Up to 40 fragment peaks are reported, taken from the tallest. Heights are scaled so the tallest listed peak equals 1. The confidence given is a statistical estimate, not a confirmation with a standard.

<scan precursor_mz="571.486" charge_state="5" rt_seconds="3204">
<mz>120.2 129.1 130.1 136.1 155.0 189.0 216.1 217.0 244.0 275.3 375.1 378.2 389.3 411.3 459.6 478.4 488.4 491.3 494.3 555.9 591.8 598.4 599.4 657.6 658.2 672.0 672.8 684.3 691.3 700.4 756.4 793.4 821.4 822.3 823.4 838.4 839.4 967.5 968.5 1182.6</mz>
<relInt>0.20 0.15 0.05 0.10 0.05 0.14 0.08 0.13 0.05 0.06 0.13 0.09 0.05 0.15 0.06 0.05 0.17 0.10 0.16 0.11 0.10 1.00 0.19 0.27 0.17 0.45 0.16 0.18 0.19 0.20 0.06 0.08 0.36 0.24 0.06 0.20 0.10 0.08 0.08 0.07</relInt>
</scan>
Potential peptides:
1. RSGAQAIHPGYGFLSENTEFAELCKK: 99%
Intensity explained: 69% | Cleavages seen: 14 of 25 | Order not shown by the fragments: R1-S2, G3-I7, Y11-G12, L14-E16, N17-T18, A21-E22
Assigned peaks: 598.4 b12++ | 672.0 b13++ | 821.4 b8+ | 822.3 b8+ 13C | 838.4 y7+ | 120.2 imm F | 691.3 y6+ | 684.3 b7+ | 488.4 b10++ | 411.3 b8++ | 129.1 a1+ or y1-H2O+ | 491.3 y4+ | 591.8 y10++ | 839.4 y7+ 13C | 136.1 imm Y | 378.2 y3+ | 216.1 a2+ | 793.4 a8+ | 968.5 y17++ | 967.5 y8+ | 1182.6 y10+ | 459.6 b9++ | 275.3 y2+ | 756.4 y13++ | 244.0 b2+

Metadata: Biological source: Xenopus laevis. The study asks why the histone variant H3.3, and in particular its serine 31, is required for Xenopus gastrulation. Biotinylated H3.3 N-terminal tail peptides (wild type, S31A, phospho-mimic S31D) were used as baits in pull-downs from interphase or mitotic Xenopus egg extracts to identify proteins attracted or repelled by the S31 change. Conditions of this sample: material: egg extract; extract: biotinylated H3.3 N-terminal tail peptide pull-down, streptavidin beads. Protease used: trypsin. Fragmentation by HCD; spectra measured on Orbitrap Fusion. Fragment m/z values are accurate only to about 0.5.